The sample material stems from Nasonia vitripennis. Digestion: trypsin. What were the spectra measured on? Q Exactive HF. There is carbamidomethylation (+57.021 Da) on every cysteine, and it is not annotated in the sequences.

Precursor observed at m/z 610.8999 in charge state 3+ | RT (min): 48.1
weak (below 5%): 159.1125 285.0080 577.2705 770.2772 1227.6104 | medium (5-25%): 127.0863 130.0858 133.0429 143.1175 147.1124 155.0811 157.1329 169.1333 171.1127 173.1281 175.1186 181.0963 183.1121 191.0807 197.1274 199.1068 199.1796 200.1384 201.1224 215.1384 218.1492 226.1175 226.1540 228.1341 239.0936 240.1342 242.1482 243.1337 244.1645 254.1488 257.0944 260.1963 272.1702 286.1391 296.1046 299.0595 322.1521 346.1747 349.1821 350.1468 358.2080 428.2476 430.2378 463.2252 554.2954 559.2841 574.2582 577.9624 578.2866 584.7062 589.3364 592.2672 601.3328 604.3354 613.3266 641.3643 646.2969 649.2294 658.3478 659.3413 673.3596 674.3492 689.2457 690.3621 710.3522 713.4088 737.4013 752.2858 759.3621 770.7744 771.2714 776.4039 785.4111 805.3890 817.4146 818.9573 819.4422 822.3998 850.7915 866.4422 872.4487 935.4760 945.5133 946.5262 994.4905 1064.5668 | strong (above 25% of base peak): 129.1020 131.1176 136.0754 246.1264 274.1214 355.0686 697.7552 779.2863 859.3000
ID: ICYPESFCCENSSR + a sodium ion in place of a proton (+21.982 Da) (site open) (90%)
Species: Nasonia vitripennis
Fragment assignments:
175.1186 → y_1
349.1821 → y_3
463.2252 → y_4
592.2672 → y_5
649.2294 → y_10^2
697.7552 → y_11^2
779.2863 → y_12^2
859.3000 → y_13^2
274.1214 → b_2
574.2582 → y_5-H2O
689.2457 → y_11-NH3^2
770.2772 → y_12-H2O^2
770.7744 → y_12-NH3^2
850.7915 → y_13-NH3^2
246.1264 → a_2
133.0429 → immonium C(cam)
136.0754 → immonium Y
771.2714 → y_12-NH3^2 iso1